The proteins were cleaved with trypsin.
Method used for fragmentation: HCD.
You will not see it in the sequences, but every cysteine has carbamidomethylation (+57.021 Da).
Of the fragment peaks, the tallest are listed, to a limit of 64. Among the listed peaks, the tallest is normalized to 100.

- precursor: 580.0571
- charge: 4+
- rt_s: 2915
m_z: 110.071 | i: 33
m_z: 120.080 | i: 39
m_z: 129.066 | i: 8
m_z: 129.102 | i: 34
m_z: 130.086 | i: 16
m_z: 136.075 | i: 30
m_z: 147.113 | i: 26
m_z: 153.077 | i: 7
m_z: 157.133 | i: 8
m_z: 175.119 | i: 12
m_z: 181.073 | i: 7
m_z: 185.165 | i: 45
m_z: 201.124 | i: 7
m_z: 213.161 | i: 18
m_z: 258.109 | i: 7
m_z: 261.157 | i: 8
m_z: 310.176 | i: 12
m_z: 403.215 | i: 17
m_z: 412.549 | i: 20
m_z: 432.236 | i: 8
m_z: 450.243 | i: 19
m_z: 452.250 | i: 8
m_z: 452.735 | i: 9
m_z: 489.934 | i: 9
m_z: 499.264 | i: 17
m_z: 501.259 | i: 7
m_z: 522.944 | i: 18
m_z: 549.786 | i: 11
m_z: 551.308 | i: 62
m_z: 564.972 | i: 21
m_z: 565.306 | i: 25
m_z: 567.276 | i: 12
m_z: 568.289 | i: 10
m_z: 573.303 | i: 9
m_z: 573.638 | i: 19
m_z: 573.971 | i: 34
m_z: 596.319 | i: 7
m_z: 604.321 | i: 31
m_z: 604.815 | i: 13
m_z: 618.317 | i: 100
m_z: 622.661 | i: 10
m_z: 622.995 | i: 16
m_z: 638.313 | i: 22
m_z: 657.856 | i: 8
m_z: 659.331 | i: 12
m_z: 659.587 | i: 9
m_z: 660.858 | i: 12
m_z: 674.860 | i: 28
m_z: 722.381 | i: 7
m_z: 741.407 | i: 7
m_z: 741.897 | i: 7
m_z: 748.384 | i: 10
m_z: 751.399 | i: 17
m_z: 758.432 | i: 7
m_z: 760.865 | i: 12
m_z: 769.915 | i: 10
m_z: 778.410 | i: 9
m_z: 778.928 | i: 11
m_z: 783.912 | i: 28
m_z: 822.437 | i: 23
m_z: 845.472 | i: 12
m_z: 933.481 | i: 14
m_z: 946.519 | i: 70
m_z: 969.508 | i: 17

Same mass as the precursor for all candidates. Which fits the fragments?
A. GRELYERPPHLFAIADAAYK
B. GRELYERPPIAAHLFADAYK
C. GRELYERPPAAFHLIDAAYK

GRELYERPPHLFAIADAAYK (A). Count the b and y ions that match: 20 for A, 6 for B and 9 for C.

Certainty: 99%
What each peak is: 618.317 is b10(2+), 120.080 is immonium F, 129.102 is y1-18, 110.071 is immonium H, 136.075 is immonium Y, 674.860 is b11(2+), 783.912 is b13(2+), 147.113 is y1, 822.437 is y8, 638.313 is y6, 412.549 is b10(3+), 450.243 is b11(3+), 522.944 is b13(3+), 751.399 is y7, 969.508 is y9, 499.264 is b12(3+), 622.995 is b16(3+)+i, 130.086 is y1-17, 933.481 is b16(2+), 310.176 is y2, 567.276 is y5, 549.786 is b9(2+), 622.661 is b16(3+), 452.735 is b7(2+), 452.250 is y4, 258.109 is internal-ADA, 501.259 is b8(2+)